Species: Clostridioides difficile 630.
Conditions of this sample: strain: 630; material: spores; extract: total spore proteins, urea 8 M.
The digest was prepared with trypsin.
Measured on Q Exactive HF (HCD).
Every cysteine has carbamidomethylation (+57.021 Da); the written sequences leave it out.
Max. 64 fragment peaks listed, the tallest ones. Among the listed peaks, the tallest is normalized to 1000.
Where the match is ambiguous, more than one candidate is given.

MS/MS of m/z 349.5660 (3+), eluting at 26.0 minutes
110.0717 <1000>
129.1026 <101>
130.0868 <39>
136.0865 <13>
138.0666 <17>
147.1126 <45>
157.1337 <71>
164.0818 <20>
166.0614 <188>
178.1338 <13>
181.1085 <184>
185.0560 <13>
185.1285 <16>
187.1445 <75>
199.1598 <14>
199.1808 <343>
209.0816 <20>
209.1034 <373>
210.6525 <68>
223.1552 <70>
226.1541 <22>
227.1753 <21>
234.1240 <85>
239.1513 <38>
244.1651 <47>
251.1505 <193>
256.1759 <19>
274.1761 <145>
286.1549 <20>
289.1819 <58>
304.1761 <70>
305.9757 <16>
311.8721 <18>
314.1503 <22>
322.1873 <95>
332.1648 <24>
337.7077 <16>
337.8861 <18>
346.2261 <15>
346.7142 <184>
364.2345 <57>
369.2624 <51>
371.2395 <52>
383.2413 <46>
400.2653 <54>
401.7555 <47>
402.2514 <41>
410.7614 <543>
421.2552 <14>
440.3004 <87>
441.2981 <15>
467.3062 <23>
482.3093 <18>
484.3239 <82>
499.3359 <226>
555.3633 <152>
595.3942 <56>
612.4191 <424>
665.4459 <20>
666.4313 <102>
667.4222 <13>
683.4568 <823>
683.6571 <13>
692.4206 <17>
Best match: LIHALVRPK 99%
Modified residues: none
Molecular formula: C49H87N15O10
Theoretical neutral mass: 1045.6760 Da
Precursor error: +0.1 ppm
Cleavages seen: 8 of 8
Observed mass: 1045.676 Da
Peak assignments:
147.1126 y_1
244.1651 y_2
400.2653 y_3
499.3359 y_4
612.4191 y_5
683.4568 y_6
410.7614 y_7++
274.1761 y_7+++
467.3062 y_8++
311.8721 y_8+++
227.1753 b_2
364.2345 b_3
129.1026 y_1-H2O
130.0868 y_1-NH3
226.1541 y_2-H2O
383.2413 y_3-NH3
482.3093 y_4-NH3
595.3942 y_5-NH3
666.4313 y_6-NH3
402.2514 y_7-NH3++
346.2261 b_3-H2O
199.1808 a_2
157.1337 AL-CO internal
181.1085 HA-CO internal
185.1285 AL internal
209.1034 HA internal
223.1552 IH-CO internal
251.1505 IH internal
256.1759 VR internal
322.1873 IHA internal
369.2624 LVR internal
421.2552 HALV internal
440.3004 ALVR internal
110.0717 imm(H)